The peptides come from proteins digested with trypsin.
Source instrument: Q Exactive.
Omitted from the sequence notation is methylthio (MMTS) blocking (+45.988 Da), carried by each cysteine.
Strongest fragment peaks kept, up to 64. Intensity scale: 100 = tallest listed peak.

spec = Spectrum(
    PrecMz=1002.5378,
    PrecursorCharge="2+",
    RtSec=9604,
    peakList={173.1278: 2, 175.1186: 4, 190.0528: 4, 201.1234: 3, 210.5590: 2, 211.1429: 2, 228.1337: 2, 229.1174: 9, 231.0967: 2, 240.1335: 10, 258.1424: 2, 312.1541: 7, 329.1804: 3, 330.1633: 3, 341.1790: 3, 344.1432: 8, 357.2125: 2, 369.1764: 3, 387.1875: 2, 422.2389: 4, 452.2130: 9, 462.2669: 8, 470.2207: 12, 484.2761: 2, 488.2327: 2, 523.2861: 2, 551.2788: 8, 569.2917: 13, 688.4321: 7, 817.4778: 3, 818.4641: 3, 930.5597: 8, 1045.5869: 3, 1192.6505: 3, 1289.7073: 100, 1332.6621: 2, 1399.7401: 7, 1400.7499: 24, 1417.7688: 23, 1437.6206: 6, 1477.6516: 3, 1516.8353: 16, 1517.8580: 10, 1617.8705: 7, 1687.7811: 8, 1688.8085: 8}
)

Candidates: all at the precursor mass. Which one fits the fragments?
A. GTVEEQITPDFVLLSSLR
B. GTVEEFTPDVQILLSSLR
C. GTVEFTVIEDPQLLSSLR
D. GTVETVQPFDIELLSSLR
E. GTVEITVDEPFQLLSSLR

D, that is, GTVETVQPFDIELLSSLR. Matched b and y ions per candidate: 6 for A, 6 for B, 6 for C, 14 for D and 6 for E.

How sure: 0.99
Peak assignments: 173.1278 -> int TV-CO, 175.1186 -> y1, 201.1234 -> int TV, 228.1337 -> int VQ, 229.1174 -> int VE, 231.0967 -> int ET, 240.1335 -> b3-H2O, 258.1424 -> b3, 312.1541 -> int TVE-H2O, 329.1804 -> int TVQ, 330.1633 -> int TVE, 369.1764 -> b4-H2O, 387.1875 -> b4, 462.2669 -> y4, 470.2207 -> b5-H2O, 488.2327 -> b5, 569.2917 -> b6-H2O, 688.4321 -> y6, 817.4778 -> y7, 930.5597 -> y8, 1045.5869 -> y9, 1192.6505 -> y10, 1289.7073 -> y11, 1399.7401 -> y12-H2O, 1400.7499 -> y12-NH3, 1417.7688 -> y12, 1516.8353 -> y13, 1617.8705 -> y14